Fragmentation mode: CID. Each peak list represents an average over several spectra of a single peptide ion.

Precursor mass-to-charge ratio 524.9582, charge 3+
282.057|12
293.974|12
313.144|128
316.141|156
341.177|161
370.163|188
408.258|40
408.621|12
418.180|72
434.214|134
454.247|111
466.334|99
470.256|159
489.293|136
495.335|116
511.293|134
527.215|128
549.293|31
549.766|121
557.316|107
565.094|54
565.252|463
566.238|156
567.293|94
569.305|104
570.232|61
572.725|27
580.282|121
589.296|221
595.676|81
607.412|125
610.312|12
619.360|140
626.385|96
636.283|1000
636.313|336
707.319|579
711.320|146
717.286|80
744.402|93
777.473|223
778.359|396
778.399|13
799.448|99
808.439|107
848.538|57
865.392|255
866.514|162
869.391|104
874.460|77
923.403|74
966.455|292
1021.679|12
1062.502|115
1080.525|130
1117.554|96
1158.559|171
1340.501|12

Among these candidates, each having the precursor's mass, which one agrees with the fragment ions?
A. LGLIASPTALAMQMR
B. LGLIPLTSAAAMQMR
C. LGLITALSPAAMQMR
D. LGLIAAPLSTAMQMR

Answer B: LGLIPLTSAAAMQMR. Matches among the b and y ions: 3 for A, 9 for B, 5 for C and 3 for D.

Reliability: 0.99
Identified fragments:
y3	434.214
int(PLTSA)	470.256
y4	565.252
y11-NH3(2+)	580.282
b6	607.412
y5	636.283
y6	707.319
b8-H2O	777.473
y7	778.359
y8	865.392
b9	866.514
y9	966.455
y10-NH3	1062.502
y11-H2O	1158.559